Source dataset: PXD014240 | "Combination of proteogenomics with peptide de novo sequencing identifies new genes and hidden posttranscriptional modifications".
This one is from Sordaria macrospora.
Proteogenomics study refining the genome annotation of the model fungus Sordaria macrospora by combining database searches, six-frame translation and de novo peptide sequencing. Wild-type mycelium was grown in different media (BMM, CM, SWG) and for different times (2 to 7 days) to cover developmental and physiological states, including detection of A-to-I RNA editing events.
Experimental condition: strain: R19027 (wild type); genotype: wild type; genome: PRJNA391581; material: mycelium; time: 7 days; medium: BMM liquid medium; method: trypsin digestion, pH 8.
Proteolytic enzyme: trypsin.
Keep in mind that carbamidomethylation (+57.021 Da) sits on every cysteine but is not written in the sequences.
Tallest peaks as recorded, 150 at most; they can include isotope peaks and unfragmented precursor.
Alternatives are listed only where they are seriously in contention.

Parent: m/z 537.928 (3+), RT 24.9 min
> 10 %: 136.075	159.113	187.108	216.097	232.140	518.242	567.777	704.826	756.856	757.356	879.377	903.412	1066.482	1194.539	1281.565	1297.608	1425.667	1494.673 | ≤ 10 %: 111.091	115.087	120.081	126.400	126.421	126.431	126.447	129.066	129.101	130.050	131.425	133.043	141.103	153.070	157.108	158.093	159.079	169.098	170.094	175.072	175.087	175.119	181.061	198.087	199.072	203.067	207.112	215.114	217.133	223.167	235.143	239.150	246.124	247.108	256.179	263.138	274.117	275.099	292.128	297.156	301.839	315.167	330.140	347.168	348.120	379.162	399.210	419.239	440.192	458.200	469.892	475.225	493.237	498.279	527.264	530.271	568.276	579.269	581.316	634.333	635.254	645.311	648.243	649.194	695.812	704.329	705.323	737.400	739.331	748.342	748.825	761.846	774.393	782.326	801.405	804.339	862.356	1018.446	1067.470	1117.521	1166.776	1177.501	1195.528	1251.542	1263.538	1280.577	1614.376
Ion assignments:
  175.119 y1
  232.140 y2
  347.168 y3
  475.225 y4
  635.254 y5
  782.326 y6
  879.377 y7
  440.192 y7²⁺
  518.242 y8²⁺
  567.777 y9²⁺
  1297.608 y10
  1425.667 y11
  756.856 y12²⁺
  187.108 b2
  315.167 b3
  157.108 y1-H2O
  158.093 y1-NH3
  215.114 y2-NH3
  330.140 y3-NH3
  458.200 y4-NH3
  862.356 y7-NH3
  1018.446 y8-NH3
  1117.521 y9-NH3
  1280.577 y10-NH3
  704.329 y11-H2O²⁺
  704.826 y11-NH3²⁺
  748.342 y12-NH3²⁺
  169.098 b2-H2O
  297.156 b3-H2O
  159.113 a2
  198.087 int. SQ-H2O
  216.097 int. SQ
  235.143 int. YV-CO
  256.179 int. VR
  263.138 int. YV
  292.128 int. QY
  379.162 int. SQY
  419.239 int. YVR
  648.243 int. PFCQD
  120.081 immonium F
  133.043 immonium C(cam)
  136.075 immonium Y
  568.276 y9²⁺+i
  705.323 y11-NH3²⁺+i
  757.356 y12²⁺+i
Peptide call: VSQYVRPFCQDGR
Probability correct: 0.99
Modified residues: only the fixed ones
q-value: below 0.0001
Protein: tRNA (guanine(37)-N1)-methyltransferase (TRM5, A0A8S8ZZ40)
Taxon: Sordaria macrospora
Measured neutral mass: 1610.762 Da
Residues whose order the peaks leave open: none